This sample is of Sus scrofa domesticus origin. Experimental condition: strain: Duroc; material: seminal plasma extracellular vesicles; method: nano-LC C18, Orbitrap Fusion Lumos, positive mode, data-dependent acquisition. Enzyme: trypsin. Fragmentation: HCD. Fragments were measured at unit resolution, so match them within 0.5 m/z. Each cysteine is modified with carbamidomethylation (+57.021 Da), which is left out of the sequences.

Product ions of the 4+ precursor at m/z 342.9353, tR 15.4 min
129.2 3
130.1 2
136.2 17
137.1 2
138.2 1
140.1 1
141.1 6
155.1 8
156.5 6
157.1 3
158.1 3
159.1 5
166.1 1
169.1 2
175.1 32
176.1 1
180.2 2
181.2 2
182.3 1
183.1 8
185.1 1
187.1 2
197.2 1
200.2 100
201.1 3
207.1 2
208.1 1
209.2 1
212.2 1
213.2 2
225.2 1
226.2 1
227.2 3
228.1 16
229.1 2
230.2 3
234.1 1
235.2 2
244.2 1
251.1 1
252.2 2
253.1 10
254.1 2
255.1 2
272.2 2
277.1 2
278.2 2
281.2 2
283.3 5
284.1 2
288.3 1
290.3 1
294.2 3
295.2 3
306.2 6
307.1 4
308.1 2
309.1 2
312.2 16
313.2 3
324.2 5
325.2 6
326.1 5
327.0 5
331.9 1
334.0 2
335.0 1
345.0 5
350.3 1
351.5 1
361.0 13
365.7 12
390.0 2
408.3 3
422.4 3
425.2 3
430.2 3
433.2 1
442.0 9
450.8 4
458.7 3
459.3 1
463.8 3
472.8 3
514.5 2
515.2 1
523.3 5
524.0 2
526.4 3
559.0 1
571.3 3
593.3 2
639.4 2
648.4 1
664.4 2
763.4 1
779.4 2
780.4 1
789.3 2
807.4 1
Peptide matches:
1. HDAYSRLTIHR (confidence 99%)
Molecular formula: C59H93N21O17
Calculated mass: 1367.7058 Da
Bond coverage: 8 of 10
From protein: Beta-hexosaminidase subunit beta (HEXB, Q29548)
Residues: 497-507
Organism: Sus scrofa
Precursor neutral mass: 1367.712 Da
Termini: one end was not made by the enzyme
Residues whose order the peaks leave open: H1-D2, S5-R6
Annotated peaks: 136.2 immonium Y | 175.1 y1 | 253.1 b2 | 306.2 b3-H2O | 312.2 y2 | 324.2 b3 | 365.7 b6^2 | 422.4 b7^2 | 425.2 y3 | 442.0 y7^2 | 472.8 b8^2 | 523.3 y8^2 | 526.4 y4 | 639.4 y5